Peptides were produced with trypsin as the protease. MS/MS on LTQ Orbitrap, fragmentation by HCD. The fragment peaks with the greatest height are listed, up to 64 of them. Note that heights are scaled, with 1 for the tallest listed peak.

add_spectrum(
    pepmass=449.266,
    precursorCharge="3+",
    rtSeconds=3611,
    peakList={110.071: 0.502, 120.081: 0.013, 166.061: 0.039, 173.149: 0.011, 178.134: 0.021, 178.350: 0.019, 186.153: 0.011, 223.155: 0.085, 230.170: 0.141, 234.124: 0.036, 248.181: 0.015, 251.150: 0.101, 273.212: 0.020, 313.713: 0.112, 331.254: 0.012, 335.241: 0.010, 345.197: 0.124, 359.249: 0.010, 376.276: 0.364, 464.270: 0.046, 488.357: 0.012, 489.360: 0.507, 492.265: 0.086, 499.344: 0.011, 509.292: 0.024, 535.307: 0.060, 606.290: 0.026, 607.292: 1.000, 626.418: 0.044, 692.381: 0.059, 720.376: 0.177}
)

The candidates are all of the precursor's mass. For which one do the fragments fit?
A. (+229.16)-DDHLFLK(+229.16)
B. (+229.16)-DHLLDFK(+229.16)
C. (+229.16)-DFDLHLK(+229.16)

The answer is (+229.16)-DFDLHLK(+229.16), option C.

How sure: 99%
Marked peaks: [(110.071, "imm H"), (120.081, "imm F"), (223.155, "internal LH-28"), (230.170, "tag ion"), (251.150, "internal LH"), (313.713, "y3^2"), (345.197, "b1"), (359.249, "y1-17"), (376.276, "y1"), (464.270, "a2"), (489.360, "y2"), (492.265, "b2"), (607.292, "b3"), (626.418, "y3"), (692.381, "a4"), (720.376, "b4")]